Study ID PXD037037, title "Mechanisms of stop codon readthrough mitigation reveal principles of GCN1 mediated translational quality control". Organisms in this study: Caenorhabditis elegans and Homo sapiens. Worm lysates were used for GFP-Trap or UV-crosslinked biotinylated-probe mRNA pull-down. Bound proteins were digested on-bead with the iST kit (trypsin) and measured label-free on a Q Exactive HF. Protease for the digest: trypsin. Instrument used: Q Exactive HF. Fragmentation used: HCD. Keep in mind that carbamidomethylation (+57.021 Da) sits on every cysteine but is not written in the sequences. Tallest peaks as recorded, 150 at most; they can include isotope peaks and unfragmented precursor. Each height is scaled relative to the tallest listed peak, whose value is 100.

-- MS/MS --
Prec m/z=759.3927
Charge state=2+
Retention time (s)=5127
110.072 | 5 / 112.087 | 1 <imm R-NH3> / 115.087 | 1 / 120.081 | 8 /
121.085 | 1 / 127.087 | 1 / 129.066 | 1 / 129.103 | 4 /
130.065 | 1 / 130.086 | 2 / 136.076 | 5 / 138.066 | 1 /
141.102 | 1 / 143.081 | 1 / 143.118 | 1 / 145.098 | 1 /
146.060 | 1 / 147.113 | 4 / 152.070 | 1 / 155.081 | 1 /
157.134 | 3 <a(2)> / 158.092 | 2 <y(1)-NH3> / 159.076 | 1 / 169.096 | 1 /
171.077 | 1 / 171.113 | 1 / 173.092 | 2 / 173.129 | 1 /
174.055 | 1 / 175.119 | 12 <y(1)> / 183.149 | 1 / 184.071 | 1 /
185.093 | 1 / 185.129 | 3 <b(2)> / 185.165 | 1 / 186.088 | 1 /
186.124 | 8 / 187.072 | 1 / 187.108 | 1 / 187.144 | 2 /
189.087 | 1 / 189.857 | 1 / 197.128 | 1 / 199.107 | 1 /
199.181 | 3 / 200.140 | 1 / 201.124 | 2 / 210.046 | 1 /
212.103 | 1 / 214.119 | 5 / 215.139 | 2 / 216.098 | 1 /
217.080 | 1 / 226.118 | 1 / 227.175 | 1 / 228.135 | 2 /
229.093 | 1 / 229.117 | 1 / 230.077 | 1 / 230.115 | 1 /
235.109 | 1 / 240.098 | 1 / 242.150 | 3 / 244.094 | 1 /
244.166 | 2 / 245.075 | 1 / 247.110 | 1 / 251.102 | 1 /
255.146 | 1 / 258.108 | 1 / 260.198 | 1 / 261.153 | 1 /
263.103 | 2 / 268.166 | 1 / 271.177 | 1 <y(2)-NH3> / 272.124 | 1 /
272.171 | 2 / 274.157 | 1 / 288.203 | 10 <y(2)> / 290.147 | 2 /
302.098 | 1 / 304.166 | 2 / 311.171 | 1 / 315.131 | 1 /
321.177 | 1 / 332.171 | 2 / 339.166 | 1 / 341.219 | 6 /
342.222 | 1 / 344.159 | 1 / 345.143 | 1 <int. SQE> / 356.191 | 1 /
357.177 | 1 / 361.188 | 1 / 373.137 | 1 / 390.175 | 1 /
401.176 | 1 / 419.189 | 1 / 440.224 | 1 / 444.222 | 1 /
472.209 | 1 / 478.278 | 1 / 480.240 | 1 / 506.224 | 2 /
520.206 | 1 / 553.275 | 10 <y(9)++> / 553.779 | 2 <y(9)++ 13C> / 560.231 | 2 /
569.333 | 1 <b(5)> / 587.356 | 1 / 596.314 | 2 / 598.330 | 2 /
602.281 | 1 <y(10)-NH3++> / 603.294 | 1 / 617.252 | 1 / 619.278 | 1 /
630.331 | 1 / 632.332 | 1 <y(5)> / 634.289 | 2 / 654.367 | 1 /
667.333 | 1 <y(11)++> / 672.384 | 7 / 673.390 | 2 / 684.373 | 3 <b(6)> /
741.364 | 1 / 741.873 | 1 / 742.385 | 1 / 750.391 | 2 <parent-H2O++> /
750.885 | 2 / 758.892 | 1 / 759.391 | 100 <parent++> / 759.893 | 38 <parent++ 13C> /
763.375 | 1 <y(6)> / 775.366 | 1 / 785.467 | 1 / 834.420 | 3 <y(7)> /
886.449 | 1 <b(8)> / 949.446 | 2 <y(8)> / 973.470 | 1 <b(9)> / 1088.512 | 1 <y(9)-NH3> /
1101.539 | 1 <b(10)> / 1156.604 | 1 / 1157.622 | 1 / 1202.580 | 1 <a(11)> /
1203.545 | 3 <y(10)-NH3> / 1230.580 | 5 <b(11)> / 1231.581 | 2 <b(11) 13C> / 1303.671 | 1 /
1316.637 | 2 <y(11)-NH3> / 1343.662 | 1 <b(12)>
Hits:
1) ALLDRDAMSQELR, firm
PTMs: none | Molecular formula: C62H108N20O22S | Theoretical neutral mass: 1516.7668 Da | Matched intensity: 55% | Cleavages seen: 10 of 12 | Organism: Caenorhabditis elegans | Observed mass: 1516.771 Da